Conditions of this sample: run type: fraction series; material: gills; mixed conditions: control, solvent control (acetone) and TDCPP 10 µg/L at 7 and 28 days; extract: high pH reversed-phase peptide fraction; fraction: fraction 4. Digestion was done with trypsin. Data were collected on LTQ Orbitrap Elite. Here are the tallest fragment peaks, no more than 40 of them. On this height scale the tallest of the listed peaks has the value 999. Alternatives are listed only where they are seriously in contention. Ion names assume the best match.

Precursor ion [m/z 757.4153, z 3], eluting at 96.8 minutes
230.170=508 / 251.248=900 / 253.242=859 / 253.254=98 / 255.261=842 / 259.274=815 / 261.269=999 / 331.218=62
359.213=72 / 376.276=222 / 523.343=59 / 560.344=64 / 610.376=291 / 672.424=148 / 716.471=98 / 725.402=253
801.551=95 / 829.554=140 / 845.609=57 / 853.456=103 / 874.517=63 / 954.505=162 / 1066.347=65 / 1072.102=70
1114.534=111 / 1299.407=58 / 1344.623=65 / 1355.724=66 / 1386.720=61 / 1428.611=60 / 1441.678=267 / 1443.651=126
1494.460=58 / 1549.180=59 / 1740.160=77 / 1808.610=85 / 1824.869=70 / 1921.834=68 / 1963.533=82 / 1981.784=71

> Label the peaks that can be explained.
376.276  y1
523.343  y2
610.376  y3
725.402  y4
853.456  y5
954.505  y6
1114.534  y7
1344.623  y9
1441.678  y10
359.213  b1
716.471  b2
829.554  b3
331.218  a1
801.551  a3
230.170  tag ion

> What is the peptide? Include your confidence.
(+229.16)-EK(+229.16)LPETC(+57.02)TQDSFK(+229.16)
Confidence: very high, 99%

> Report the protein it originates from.
Uncharacterized protein (MGAL_10B026103, A0A8B6G582), residues 196 to 208.

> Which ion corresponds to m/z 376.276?
The identity of the m/z 376.276 peak is y1: the last residue (K), charge 1+.

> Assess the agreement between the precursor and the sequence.
With a calculated m/z of 757.4150, the error comes to +0.4 ppm.

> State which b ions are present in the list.
b1, b2 and b3.